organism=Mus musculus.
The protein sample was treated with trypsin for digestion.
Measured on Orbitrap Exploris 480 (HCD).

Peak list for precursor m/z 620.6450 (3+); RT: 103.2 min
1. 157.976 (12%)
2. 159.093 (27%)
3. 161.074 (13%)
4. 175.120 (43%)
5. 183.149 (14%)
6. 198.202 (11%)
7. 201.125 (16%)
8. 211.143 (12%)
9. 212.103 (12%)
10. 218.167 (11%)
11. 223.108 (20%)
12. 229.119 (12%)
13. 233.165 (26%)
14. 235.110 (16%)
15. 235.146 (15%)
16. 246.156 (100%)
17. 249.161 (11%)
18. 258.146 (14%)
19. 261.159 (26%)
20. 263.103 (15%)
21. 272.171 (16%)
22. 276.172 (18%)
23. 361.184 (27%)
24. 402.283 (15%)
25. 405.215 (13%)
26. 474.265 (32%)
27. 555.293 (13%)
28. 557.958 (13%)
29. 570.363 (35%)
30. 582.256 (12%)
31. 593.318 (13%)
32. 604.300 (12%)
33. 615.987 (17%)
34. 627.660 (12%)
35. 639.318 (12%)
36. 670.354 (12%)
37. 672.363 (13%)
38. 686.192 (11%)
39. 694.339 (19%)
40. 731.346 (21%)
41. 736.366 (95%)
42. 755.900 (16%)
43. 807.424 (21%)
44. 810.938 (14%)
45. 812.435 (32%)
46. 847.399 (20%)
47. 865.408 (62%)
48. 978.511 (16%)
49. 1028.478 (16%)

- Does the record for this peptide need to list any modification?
  No reportable modification.

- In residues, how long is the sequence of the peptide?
  Number of residues: 15.

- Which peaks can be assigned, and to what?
  175.120  y1
201.125  internal LD-CO
229.119  internal LD
233.165  a2
235.110  internal DF-CO
246.156  y2
258.146  internal KE
261.159  b2
263.103  internal DF
276.172  internal FK
361.184  y3
405.215  internal FKE
474.265  y4
736.366  y6
847.399  y7-H2O
865.408  y7
1028.478  y8

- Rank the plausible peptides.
  * IFKELNSYEDFLDAR	99%

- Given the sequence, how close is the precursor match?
  m/z (calc) = 620.6440; error = +1.6 ppm.

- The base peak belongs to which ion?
  m/z 246.156 is labelled y2, which refers to the last 2 residues (AR), charge 1+.

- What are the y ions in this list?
  y1, y2, y3, y4, y6, y7 and y8.

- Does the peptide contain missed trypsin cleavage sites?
  1, located after K3.